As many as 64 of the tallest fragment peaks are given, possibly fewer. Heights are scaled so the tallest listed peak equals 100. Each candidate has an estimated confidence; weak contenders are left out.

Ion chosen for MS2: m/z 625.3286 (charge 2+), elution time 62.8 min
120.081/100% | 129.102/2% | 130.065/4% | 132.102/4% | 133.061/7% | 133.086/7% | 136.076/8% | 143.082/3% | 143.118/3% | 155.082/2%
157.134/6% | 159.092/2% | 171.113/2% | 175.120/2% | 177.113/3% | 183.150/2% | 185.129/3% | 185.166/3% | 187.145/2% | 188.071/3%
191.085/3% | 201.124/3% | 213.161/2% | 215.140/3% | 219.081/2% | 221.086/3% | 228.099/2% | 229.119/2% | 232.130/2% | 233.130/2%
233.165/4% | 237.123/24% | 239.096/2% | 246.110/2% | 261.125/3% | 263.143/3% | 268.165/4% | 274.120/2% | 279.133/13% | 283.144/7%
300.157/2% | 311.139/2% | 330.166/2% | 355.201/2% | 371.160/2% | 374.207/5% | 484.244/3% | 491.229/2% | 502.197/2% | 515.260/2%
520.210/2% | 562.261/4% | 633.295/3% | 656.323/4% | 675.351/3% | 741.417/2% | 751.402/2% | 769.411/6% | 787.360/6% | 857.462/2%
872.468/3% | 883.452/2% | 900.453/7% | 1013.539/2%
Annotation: 120.081 = immonium F; 237.123 = y2; 900.453 = b9; 769.411 = b8; 268.165 = b3; 484.244 = internal PGISE; 201.124 = internal IS; 143.118 = internal GI-CO; 751.402 = b8-H2O; 155.082 = internal PG; 171.113 = internal GI; 355.201 = internal PGIS; 330.166 = internal ISE; 1013.539 = b10; 183.150 = a2; 741.417 = a8
What it could be: {"LPGISETAMIFA": 0.45, "other": 0.55}

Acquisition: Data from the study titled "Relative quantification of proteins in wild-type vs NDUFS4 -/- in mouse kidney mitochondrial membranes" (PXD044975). The sample was taken from Mus musculus. Kidney mitochondrial membranes (20 µg) digested with trypsin in 0.5% deoxycholate for 48 h; deoxycholate removed by ethyl acetate extraction; nano C18 reverse-phase LC, 84 min gradient; Q Exactive Plus, HCD top-10 DDA, label-free. The sample: material: kidney mitochondrial membranes; genotype: Ndufs4 knockout (-/-); health: Leigh syndrome model; time: age 4-5 weeks. Peptides were generated by digestion with trypsin. Precursors were fragmented using HCD.